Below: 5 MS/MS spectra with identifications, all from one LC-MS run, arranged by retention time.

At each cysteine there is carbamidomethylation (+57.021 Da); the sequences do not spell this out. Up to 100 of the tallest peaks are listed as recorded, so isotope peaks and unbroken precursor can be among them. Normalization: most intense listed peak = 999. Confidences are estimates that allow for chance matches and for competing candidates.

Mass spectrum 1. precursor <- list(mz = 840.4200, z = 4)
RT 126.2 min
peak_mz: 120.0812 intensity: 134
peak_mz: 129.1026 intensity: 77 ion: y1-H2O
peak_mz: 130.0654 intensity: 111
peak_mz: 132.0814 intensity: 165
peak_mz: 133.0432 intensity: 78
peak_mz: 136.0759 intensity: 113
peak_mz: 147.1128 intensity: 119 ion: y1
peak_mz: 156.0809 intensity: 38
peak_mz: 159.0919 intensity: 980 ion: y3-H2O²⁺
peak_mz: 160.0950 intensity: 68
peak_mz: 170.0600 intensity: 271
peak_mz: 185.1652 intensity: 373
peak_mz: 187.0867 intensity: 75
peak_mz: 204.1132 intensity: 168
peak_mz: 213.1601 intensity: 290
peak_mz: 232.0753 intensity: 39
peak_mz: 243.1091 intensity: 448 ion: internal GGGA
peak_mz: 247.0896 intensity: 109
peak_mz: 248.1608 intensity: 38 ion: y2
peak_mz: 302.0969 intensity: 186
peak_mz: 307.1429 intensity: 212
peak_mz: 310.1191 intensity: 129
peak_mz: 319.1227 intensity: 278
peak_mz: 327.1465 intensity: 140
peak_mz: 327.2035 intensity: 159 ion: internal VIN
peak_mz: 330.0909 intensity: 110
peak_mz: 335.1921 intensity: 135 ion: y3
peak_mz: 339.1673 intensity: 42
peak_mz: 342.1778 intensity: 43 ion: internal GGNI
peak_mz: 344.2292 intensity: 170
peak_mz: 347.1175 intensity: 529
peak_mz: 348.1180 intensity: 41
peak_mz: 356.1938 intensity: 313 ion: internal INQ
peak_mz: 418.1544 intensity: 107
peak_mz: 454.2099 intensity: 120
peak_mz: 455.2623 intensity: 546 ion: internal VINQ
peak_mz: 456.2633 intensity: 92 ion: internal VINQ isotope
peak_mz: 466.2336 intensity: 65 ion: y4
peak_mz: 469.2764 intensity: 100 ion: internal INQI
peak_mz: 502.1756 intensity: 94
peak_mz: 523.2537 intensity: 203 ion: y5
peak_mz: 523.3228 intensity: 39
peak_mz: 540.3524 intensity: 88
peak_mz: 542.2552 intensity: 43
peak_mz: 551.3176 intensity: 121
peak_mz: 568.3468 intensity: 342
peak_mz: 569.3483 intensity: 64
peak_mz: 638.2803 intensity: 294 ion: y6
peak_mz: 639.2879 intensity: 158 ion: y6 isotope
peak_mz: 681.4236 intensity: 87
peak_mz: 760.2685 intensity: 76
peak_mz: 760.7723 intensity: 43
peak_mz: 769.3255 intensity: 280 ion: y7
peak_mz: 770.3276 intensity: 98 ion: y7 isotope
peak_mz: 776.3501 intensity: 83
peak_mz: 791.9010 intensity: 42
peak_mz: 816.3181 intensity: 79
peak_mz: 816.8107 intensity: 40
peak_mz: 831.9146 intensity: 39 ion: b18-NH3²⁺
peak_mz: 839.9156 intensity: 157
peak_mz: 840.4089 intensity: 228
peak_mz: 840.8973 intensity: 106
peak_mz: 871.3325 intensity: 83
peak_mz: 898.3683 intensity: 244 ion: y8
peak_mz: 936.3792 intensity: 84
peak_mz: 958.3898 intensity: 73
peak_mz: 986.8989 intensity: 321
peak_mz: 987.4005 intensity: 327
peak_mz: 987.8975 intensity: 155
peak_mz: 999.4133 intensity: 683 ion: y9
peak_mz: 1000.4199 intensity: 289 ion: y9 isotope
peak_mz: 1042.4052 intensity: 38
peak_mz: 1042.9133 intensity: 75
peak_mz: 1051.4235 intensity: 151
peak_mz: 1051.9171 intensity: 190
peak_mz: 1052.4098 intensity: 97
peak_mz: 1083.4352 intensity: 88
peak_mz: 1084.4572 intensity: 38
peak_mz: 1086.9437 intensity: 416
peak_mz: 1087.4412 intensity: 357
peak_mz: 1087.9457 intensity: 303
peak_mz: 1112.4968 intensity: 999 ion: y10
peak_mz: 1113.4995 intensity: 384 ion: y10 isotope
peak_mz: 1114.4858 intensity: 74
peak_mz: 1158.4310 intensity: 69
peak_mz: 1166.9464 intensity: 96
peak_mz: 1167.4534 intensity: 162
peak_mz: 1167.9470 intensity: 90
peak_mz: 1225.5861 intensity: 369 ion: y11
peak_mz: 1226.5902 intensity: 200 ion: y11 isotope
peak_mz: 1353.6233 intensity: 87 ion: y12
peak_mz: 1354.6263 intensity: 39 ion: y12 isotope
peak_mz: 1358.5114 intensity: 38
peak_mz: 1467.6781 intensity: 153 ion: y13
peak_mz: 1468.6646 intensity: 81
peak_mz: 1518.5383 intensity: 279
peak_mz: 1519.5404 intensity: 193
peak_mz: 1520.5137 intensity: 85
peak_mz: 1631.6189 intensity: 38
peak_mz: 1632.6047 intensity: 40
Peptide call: (ac)-IAKARGGNIGDGGGAADRVINQILTEMDGMSTK (prob. 90%)
Backbone bonds with an ion: 13 of 32; Precursor neutral mass: 3357.651 Da

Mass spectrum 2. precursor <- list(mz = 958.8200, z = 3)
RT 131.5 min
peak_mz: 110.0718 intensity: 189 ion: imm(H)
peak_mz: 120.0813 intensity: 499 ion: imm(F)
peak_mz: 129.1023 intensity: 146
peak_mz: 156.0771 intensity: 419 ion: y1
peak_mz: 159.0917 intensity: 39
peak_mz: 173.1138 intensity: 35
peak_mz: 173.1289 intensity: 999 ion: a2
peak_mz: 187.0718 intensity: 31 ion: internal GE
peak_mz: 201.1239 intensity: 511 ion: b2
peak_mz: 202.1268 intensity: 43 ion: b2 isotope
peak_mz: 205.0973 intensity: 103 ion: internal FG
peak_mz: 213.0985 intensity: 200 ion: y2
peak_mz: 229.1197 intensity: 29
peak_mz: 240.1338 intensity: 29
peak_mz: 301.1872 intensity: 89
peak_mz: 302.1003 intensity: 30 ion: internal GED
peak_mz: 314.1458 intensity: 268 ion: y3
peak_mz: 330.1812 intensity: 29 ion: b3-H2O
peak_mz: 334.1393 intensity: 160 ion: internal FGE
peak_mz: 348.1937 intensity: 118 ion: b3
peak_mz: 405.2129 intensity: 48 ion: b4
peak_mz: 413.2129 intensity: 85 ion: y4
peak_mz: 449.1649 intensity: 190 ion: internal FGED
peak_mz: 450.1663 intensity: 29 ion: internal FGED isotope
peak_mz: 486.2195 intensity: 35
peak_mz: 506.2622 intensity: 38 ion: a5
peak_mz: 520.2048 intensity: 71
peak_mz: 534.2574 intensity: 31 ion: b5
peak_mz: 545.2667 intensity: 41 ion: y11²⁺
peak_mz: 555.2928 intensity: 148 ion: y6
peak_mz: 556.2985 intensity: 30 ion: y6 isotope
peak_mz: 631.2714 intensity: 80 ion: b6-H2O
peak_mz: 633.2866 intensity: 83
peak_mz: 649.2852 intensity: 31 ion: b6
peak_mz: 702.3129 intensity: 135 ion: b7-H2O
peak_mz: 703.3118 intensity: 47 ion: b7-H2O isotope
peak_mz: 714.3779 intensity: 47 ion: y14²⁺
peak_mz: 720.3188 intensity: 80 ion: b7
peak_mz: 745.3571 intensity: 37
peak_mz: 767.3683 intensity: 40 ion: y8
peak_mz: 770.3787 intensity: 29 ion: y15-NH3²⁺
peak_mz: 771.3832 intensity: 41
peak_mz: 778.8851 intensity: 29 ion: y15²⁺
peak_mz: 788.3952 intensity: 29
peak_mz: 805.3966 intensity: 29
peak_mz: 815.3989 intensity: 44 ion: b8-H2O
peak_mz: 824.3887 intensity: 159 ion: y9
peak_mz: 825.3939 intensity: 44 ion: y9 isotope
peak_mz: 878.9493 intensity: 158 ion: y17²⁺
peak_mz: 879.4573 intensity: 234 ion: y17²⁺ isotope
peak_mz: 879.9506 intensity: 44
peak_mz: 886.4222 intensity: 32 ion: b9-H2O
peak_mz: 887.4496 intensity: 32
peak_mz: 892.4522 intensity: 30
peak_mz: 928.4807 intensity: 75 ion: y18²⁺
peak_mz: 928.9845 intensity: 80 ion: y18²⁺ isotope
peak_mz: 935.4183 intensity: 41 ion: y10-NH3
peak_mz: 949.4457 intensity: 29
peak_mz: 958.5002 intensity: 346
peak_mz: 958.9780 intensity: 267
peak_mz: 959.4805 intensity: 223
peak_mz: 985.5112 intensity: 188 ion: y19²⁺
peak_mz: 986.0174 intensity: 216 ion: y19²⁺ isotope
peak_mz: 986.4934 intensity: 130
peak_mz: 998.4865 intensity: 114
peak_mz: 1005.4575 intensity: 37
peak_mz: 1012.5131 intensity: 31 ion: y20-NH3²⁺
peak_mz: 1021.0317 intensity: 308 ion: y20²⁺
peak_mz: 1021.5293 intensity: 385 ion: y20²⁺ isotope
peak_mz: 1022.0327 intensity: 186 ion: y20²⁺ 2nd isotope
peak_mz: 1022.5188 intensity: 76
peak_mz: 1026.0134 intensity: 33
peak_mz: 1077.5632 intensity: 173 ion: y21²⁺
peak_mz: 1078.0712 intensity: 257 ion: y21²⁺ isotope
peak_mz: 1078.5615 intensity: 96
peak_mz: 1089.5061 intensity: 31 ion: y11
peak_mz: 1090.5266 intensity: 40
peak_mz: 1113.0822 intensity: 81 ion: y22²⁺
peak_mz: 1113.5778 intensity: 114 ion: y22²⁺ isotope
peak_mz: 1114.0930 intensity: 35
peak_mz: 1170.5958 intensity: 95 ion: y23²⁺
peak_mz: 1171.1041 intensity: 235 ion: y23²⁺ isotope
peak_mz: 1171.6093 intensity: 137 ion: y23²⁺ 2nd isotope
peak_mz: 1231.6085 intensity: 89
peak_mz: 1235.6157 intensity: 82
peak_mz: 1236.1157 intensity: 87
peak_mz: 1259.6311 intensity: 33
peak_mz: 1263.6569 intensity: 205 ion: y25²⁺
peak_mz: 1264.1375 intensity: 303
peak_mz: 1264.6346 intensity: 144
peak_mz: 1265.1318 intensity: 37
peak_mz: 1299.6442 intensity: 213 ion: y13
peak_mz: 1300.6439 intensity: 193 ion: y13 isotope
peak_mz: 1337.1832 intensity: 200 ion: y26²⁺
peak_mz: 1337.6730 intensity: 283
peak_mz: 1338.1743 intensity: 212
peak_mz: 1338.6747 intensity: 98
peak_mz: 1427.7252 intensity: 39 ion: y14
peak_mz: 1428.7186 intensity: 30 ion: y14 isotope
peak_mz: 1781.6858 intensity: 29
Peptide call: SIFGEDALANVSIEKPIHQGPDAAVTGH picked at isotope +1 (prob. 90%)
Backbone bonds with an ion: 21 of 27; Precursor neutral mass: 2873.438 Da (M+1 peak)

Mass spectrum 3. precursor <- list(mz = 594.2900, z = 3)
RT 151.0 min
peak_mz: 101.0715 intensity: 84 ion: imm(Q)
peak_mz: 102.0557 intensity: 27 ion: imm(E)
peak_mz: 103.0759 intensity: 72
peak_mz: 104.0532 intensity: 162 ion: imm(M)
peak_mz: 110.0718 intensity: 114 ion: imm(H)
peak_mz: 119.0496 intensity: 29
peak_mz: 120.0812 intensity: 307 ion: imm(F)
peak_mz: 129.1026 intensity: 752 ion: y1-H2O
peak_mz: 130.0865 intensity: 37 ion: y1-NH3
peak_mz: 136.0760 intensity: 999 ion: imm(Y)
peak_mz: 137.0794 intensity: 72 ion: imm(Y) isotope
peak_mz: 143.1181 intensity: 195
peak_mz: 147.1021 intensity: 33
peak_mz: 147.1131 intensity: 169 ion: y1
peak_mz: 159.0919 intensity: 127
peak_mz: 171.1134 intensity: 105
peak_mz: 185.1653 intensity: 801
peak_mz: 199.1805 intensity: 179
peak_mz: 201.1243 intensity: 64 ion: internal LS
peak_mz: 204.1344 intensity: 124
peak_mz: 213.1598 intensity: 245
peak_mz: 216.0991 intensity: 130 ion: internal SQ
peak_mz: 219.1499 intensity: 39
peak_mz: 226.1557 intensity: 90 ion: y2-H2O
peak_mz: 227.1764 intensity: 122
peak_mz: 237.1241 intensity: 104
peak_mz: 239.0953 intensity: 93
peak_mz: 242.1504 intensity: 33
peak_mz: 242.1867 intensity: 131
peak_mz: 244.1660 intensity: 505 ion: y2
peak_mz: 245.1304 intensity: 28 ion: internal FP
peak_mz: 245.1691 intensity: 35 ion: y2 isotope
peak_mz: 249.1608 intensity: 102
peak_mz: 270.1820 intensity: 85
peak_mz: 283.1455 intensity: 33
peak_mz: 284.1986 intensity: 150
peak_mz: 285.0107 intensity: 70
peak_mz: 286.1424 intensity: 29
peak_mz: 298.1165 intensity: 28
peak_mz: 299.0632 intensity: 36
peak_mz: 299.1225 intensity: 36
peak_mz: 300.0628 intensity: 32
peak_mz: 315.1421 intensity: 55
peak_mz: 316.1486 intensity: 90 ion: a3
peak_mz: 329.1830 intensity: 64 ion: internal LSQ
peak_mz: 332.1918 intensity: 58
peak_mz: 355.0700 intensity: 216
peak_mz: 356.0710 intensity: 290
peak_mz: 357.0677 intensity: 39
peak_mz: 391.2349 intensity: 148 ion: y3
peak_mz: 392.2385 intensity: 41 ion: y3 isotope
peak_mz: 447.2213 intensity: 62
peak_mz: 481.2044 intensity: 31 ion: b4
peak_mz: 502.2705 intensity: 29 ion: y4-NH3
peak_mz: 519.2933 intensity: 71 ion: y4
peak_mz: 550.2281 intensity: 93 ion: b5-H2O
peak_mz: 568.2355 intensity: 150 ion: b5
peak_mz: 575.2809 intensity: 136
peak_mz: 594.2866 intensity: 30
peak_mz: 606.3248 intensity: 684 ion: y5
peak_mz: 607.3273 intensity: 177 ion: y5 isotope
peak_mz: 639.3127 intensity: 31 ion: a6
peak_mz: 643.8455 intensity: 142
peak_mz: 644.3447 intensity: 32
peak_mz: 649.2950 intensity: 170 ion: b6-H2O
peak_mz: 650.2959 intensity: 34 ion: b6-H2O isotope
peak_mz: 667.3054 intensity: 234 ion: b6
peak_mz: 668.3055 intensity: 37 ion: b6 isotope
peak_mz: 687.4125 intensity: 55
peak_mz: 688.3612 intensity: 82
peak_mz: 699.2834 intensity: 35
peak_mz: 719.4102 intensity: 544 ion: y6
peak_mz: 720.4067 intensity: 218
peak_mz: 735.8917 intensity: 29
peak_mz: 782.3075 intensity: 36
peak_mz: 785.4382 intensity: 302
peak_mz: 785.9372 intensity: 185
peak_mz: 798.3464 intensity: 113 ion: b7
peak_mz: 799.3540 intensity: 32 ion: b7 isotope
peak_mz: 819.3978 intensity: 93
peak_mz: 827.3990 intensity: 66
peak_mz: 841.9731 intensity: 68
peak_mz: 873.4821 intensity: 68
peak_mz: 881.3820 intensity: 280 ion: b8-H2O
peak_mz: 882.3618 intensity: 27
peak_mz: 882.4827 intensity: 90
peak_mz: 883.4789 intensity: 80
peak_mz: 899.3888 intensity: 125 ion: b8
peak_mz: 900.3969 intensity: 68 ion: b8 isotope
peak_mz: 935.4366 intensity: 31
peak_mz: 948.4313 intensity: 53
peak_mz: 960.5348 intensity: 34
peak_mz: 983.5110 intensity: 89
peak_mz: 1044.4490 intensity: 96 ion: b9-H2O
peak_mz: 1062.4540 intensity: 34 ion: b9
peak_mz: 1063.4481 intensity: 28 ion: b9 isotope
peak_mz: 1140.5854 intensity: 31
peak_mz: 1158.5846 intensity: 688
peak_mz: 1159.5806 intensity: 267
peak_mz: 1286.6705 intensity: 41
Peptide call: VDEHSVMTYLSQFPK (prob. 99%)
Backbone bonds with an ion: 11 of 14; Precursor neutral mass: 1779.848 Da
Probable second peptide in the scan: VLGLIKPLEMLQDQGK (3+, m/z 594.68): 204.13 y2 | 213.16 b2 | 270.18 b3 | 332.19 y3 | 447.22 y4 | 575.28 y5 | 688.36 y6 | 1158.58 y10 | 1286.67 y11

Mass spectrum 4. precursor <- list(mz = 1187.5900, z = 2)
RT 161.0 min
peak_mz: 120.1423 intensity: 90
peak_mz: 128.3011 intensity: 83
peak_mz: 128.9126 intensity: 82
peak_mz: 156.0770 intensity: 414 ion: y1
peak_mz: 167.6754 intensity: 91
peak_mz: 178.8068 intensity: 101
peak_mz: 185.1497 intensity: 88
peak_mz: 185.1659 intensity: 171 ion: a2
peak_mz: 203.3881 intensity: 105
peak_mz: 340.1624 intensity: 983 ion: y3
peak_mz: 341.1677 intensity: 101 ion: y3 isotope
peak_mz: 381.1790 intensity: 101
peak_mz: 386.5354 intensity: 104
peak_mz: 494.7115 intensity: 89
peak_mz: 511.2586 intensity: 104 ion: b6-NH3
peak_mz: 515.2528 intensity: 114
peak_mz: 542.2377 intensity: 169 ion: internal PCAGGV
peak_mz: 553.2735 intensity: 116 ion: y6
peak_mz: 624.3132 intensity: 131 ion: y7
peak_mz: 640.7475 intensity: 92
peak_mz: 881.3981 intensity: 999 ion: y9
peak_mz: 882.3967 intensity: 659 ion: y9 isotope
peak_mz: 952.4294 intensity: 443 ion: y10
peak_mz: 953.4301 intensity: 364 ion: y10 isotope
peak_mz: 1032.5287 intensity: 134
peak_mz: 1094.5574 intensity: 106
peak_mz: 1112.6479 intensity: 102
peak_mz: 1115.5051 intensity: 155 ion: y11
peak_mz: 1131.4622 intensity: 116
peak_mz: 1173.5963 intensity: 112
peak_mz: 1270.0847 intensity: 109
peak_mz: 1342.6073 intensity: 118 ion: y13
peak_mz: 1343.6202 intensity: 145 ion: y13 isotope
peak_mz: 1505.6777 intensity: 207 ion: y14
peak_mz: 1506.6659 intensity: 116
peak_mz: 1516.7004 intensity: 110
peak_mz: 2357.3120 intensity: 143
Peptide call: IVGNSGLNIYNLYAPCAGGVPSH picked at isotope +1 (prob. 85%)
Backbone bonds with an ion: 9 of 22; Precursor neutral mass: 2373.165 Da (M+1 peak)

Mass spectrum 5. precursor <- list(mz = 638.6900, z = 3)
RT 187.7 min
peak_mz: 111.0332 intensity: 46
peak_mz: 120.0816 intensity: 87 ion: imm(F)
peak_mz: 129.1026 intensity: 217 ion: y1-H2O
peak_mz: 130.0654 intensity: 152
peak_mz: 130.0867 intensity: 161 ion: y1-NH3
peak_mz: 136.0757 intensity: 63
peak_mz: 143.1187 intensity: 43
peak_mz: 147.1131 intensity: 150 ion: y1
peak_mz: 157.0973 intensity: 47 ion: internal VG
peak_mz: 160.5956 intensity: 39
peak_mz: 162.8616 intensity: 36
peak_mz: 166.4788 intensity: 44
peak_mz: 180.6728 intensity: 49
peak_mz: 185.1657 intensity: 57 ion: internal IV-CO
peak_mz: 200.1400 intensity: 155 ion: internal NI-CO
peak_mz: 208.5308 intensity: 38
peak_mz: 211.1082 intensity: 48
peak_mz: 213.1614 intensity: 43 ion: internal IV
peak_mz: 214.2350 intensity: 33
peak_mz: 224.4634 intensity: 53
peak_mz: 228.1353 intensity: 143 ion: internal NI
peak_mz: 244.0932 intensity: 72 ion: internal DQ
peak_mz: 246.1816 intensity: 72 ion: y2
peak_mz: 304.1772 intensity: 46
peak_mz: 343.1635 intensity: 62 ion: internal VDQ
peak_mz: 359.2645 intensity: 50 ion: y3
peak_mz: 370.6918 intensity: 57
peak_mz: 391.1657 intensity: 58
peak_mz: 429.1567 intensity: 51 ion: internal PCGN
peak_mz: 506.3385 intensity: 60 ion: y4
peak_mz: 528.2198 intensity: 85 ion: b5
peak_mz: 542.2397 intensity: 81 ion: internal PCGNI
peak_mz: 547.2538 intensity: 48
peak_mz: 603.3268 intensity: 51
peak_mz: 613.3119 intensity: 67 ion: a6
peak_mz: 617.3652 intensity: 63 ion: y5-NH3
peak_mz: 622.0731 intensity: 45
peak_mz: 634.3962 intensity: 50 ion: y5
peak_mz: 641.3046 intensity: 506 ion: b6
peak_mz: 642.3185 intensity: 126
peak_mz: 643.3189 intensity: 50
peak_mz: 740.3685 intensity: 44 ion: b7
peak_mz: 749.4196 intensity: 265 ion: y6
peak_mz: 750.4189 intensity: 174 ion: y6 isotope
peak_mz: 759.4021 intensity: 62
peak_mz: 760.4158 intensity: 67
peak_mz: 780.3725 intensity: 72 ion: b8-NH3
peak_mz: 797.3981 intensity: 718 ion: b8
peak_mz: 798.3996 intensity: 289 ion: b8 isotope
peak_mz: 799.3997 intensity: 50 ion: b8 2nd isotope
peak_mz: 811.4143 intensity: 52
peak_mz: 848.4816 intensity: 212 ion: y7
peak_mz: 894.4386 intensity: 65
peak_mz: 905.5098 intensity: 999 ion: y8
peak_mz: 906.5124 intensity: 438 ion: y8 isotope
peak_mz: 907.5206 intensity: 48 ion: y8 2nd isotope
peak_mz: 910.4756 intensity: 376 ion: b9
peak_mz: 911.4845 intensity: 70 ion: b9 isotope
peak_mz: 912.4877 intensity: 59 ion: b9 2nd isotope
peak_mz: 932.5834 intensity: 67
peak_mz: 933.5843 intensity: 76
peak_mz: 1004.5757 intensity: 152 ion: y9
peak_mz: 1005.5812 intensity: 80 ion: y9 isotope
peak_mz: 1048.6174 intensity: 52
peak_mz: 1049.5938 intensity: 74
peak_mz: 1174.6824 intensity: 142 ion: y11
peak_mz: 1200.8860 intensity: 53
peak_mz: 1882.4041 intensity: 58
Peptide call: VPCGNIVGLVGVDQFLVK (prob. 99%)
Backbone bonds with an ion: 13 of 17; Precursor neutral mass: 1913.048 Da

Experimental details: The biological source of the sample is Homo sapiens. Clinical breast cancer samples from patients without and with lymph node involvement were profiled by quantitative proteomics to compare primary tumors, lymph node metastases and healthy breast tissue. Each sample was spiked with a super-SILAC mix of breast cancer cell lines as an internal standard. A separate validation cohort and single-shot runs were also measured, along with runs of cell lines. Conditions of this sample: strain: MCF7; material: cell line. Peptides were fragmented with HCD.